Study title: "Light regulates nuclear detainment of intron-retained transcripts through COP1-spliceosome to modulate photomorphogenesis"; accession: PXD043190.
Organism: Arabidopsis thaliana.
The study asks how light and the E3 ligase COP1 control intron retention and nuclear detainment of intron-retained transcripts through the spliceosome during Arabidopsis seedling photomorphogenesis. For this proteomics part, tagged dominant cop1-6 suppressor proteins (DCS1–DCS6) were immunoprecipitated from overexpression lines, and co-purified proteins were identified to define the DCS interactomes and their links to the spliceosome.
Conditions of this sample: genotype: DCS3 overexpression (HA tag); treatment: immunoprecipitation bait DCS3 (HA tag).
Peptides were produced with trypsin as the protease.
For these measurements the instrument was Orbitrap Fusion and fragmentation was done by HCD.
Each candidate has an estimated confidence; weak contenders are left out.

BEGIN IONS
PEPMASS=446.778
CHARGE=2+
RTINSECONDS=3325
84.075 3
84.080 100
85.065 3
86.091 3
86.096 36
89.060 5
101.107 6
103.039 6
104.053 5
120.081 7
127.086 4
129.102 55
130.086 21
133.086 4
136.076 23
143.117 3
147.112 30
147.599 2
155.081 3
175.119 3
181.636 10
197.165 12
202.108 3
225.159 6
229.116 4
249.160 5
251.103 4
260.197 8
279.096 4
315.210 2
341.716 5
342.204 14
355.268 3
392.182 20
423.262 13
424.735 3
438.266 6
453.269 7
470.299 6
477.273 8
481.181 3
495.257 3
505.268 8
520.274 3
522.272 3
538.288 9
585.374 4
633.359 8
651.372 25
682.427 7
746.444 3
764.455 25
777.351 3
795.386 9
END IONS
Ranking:
1) KIIDYIK [45%]
2) KIIDYLK [45%]
3) KLLDIYK [5%]
Fragment matches, taking the likeliest candidate:
| m/z | ion |
|---|---|
| 147.112 | y1 |
| 260.197 | y2 |
| 423.262 | y3 |
| 538.288 | y4 |
| 651.372 | y5 |
| 764.455 | y6 |
| 355.268 | b3 |
| 470.299 | b4 |
| 633.359 | b5 |
| 746.444 | b6 |
| 129.102 | y1-H2O |
| 130.086 | y1-NH3 |
| 520.274 | y4-H2O |
| 225.159 | b2-NH3 |
| 453.269 | b4-NH3 |
| 101.107 | a1 |
| 438.266 | parent-NH3 2+ |
| 229.116 | internal-ID |
| 251.103 | internal-DY-CO |
| 279.096 | internal-DY |
| 342.204 | internal-IID |
| 392.182 | internal-IDY |
| 505.268 | internal-IIDY |
| 84.080 | imm. K-NH3 |
| 86.096 | imm. L/I |
| 136.076 | imm. Y |